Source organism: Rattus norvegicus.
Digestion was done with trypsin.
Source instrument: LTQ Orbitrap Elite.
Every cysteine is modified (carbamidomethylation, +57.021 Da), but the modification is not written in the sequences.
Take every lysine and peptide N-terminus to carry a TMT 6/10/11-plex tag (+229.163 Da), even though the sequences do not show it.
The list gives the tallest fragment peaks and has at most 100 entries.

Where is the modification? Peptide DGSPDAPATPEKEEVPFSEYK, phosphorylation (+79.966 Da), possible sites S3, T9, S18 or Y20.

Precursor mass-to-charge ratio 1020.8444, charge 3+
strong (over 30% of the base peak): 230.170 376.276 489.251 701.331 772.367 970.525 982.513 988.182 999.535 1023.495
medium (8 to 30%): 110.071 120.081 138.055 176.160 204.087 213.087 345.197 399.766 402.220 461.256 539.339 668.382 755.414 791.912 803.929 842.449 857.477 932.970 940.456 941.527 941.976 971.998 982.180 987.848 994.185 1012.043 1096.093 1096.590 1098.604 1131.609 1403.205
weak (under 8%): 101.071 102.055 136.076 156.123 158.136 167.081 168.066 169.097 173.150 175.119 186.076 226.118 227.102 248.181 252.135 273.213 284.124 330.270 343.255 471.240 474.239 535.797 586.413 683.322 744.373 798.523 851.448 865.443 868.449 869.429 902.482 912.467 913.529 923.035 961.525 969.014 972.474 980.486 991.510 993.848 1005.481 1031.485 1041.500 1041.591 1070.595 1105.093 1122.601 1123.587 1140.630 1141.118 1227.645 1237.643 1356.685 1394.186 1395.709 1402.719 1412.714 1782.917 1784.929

The residue carrying it is T9: DGSPDAPAT(ph)PEKEEVPFSEYK. It is T9, and not S3, that fits b3 at 489.251, b5 at 701.331 and b6 at 772.367. Agreement with y10²⁺ at 857.477, y12²⁺ at 970.525 and y6 at 999.535 is found for T9 but not for S18. T9 accounts for y2 at 539.339, y12²⁺ at 970.525 and y6 at 999.535, which Y20 cannot do.

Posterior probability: 0.99
What each peak is: cleaved tag = 230.170, b5 = 701.331, parent-H3PO4³⁺ = 988.182, y6 = 999.535, y12²⁺ = 970.525, b9-H3PO4 = 1023.495, b3 = 489.251, b6 = 772.367, y1 = 376.276, y6-NH3 = 982.513, b1 = 345.197, y2 = 539.339, b14-H3PO4²⁺ = 932.970, a3 = 461.256, y10²⁺ = 857.477, y16-H3PO4²⁺ = 1131.609, y15-H3PO4²⁺ M+1 = 1096.590, y13-H3PO4²⁺ = 1012.043, internal-PD = 213.087, y4 = 755.414, b8 = 940.456, y7 = 1098.604, b2 = 402.220, immonium F = 120.081, y3 = 668.382, internal-PEKEE = 842.449, y15-H3PO4²⁺ = 1096.093, b12-H3PO4²⁺ = 803.929, b13-H3PO4²⁺ = 868.449, y8 = 1227.645, y18-H3PO4²⁺ = 1237.643, internal-PDA = 284.124, y9 = 1356.685, a8 = 912.467, b5-H2O = 683.322, immonium Y = 136.076, y5 = 902.482, a6 = 744.373, b3-H2O = 471.240, y12-H2O²⁺ = 961.525, internal-AP = 169.097, internal-PE = 227.102, b15²⁺ = 1031.485, immonium E = 102.055